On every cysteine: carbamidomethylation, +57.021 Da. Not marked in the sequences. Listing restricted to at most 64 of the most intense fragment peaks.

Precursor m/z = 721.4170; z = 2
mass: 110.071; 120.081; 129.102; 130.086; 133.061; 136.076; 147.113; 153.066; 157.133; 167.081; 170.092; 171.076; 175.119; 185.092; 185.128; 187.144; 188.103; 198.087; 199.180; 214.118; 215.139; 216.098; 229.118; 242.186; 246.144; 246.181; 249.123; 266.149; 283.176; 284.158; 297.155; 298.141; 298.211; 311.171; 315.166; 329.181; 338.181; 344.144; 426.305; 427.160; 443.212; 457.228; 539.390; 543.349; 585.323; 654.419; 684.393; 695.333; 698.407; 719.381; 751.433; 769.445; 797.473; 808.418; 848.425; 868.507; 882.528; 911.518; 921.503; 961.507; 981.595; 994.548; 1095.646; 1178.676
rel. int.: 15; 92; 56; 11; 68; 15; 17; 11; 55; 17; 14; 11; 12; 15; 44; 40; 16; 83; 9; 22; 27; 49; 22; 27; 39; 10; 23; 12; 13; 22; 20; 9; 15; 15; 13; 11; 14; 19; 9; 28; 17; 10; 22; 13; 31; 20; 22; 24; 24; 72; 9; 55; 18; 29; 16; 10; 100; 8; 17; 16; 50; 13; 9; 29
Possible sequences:
- AILKIDDIVNTLN (confident, 99%)
Mods: none | Formula: C64H112N16O21 | Calculated mass: 1440.8188 Da | Cleavages seen: 11 of 12 | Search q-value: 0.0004 | Precursor neutral mass: 1440.819 Da
Annotation: 133.061 is y1, 246.144 is y2, 185.128 is b2, 298.211 is b3, 426.305 is b4, 539.390 is b5, 654.419 is b6, 769.445 is b7, 882.528 is b8, 981.595 is b9, 1095.646 is b10, 229.118 is y2-NH3, 329.181 is y3-H2O, 751.433 is b7-H2O, 1178.676 is b11-H2O, 157.133 is a2, 297.155 is int(VNT-H2O), 315.166 is int(VNT), 344.144 is int(IDD), 443.212 is int(DDIV), 457.228 is int(IDDI)

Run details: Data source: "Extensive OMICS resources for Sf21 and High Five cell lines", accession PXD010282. The study covers Spodoptera frugiperda and Trichoplusia ni. Conditions of this sample: strain: Sf21; material: cells; extract: tryptic peptides, high pH reversed-phase prefractionated; method: MaxQuant Andromeda peak list, HCD FTMS. Digest: trypsin. Fragment m/z values are singly charged equivalents where a charge could be assigned, and as recorded otherwise.